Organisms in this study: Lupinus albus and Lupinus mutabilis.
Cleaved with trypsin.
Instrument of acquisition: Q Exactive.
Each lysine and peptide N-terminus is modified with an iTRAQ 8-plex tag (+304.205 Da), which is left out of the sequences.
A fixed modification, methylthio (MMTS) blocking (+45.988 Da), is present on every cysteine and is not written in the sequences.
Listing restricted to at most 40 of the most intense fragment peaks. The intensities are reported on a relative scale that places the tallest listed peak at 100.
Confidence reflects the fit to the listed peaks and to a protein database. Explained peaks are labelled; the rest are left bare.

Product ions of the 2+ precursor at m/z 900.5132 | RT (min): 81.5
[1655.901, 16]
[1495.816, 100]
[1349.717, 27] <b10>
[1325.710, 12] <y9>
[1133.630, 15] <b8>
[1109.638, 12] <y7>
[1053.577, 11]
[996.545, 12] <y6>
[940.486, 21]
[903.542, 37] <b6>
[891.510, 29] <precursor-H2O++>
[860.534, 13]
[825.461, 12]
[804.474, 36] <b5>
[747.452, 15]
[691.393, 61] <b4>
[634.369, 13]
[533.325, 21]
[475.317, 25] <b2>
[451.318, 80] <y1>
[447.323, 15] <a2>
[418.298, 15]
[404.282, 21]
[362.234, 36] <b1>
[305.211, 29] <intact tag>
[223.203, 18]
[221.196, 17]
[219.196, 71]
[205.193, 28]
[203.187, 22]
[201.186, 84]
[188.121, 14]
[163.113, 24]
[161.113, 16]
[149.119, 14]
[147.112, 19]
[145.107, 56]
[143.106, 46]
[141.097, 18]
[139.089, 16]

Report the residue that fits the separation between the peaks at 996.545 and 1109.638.
Measured gap 113.093 versus residue mass 113.084: a match to leucine or isoleucine (L/I).

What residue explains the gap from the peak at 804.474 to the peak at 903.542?
A gap of 99.068 fits valine (V), residue mass 99.068.

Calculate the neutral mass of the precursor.
Result 1799.012 Da; calc: (m/z − 1.00728) × 2.

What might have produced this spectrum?
GLTDLVTETDK, probability 0.99

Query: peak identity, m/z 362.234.
m/z 362.234 corresponds to b1, i.e. the first residue (G), charge 1+.

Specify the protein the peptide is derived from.
Inositol-1-monophosphatase (Lalb_Chr11g0072281, A0A6A5P7P4, Lupinus albus), residues 109 to 119; number of other genes with the same peptide: 1.

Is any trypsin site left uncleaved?
Zero.